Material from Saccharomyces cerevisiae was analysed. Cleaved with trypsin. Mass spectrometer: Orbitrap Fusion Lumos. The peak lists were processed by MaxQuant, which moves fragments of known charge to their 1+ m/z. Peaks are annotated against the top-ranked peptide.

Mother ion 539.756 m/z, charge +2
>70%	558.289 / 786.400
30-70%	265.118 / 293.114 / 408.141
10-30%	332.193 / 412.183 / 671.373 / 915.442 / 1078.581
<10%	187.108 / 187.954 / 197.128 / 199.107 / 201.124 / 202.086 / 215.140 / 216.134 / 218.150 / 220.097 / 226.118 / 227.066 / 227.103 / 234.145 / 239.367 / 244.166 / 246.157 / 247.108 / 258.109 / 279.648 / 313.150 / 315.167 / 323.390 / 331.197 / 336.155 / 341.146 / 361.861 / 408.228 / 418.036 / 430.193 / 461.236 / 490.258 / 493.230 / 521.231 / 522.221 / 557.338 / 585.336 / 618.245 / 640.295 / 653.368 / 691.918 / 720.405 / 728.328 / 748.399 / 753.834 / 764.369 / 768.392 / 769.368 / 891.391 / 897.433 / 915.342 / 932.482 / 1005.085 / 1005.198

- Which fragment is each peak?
  y5 at 558.289; y7 at 786.400; a2 at 265.118; b3 at 408.141; b2 at 293.114; y8 at 915.442; y6 at 671.373; y3 at 332.193; PENA internal at 412.183; y8-H2O at 897.433; PEN internal at 341.146; PE internal at 227.103; y3-NH3 at 315.167; y5^2 at 279.648; y7-H2O at 768.392; y2 at 218.150; PE-CO internal at 199.107; y2-NH3 at 201.124; y4 at 461.236; y7-NH3 at 769.368; y6-H2O at 653.368

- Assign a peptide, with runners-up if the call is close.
    YEDLPENAK - firm, 99%